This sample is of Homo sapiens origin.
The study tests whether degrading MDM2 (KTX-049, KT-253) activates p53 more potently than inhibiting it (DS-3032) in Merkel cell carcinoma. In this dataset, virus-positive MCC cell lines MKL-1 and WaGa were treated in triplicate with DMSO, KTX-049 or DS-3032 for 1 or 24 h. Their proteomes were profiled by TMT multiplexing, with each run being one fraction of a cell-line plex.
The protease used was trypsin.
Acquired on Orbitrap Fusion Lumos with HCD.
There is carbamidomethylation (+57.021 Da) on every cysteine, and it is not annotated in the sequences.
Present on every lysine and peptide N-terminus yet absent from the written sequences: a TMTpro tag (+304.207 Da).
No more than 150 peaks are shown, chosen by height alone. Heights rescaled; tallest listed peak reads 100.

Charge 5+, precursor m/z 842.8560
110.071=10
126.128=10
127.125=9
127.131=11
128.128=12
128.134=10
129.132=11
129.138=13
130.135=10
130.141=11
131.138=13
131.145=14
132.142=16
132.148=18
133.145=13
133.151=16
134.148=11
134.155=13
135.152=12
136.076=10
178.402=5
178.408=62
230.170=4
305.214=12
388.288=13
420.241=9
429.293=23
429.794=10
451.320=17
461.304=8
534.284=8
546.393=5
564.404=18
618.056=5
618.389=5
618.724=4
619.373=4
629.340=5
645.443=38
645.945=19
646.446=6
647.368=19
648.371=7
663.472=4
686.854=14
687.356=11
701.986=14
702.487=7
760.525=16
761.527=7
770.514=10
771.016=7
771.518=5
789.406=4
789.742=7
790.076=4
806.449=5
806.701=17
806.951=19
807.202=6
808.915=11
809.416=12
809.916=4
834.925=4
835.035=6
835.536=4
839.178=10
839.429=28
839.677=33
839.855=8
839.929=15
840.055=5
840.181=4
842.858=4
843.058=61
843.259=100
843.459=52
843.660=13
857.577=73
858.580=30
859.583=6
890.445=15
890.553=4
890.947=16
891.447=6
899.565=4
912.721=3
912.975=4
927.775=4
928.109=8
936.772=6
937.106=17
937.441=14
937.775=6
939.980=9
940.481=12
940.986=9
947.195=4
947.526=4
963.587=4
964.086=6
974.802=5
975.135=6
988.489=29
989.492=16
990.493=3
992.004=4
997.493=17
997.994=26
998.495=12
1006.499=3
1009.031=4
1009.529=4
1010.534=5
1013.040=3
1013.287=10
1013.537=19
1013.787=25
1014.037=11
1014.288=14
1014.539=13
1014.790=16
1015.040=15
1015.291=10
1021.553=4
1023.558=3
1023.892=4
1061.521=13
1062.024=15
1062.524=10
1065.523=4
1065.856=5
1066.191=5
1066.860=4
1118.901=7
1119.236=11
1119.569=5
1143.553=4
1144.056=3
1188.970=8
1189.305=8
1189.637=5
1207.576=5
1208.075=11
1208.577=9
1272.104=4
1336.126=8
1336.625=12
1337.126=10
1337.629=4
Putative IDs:
* DNIPEDLRDPFYVDQYEQEHIKPPVIK [high]
Modified residues: only the fixed ones
Chemical formula: C174[13C]21H300N40[15N]6O56
Calculated monoisotopic mass: 4209.2568 Da
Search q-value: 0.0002
Stretches of unproven order: P4-D6, L7-R8, P10-F11
Peak identities:
110.071 imm H
126.128 reporter
127.125 reporter
127.131 reporter
128.128 reporter
128.134 reporter
129.132 reporter
129.138 reporter
130.135 reporter
130.141 reporter
131.138 reporter
131.145 reporter
132.142 reporter
132.148 reporter
133.145 reporter
133.151 reporter
134.148 reporter
134.155 reporter
135.152 reporter
136.076 imm Y
305.214 whole tag
420.241 b_1
429.293 y_5^2
429.794 y_5^2 13C
451.320 y_1
534.284 b_2
546.393 y_2-18
564.404 y_2
619.373 a_3
629.340 b_8^2
645.443 y_6^2
645.945 y_6^2 13C
646.446 y_6^2 13C2
647.368 b_3
648.371 b_3 13C
663.472 y_3
686.854 b_9^2
687.356 b_9^2 13C
701.986 y_7^2
702.487 y_7^2 13C
760.525 y_4
761.527 y_4 13C
770.514 y_8^2
771.016 y_8^2 13C
771.518 y_8^2 13C2
808.915 b_11^2
809.416 b_11^2 13C
809.916 b_11^2 13C2
835.035 y_9^2
835.536 y_9^2 13C
842.858 p^5
857.577 y_5
858.580 y_5 13C
859.583 y_5 13C2
890.445 b_12^2
890.553 y_10-17^2
890.947 b_12^2 13C
891.447 b_12^2 13C2
936.772 b_20^3
937.106 b_20^3 13C
937.441 b_20^3 13C2
937.775 b_20^3 13C3
939.980 b_13^2
940.481 b_13^2 13C
940.986 b_13^2 13C2
963.587 y_11^2
964.086 y_11^2 13C
988.489 b_6
989.492 b_6 13C
990.493 b_6 13C2
997.493 b_14^2
997.994 b_14^2 13C
998.495 b_14^2 13C2
1061.521 b_15^2
1062.024 b_15^2 13C
1062.524 b_15^2 13C2
1207.576 b_17^2
1208.075 b_17^2 13C
1208.577 b_17^2 13C2
1336.126 b_19^2
1336.625 b_19^2 13C
1337.126 b_19^2 13C2
1337.629 b_19^2 13C3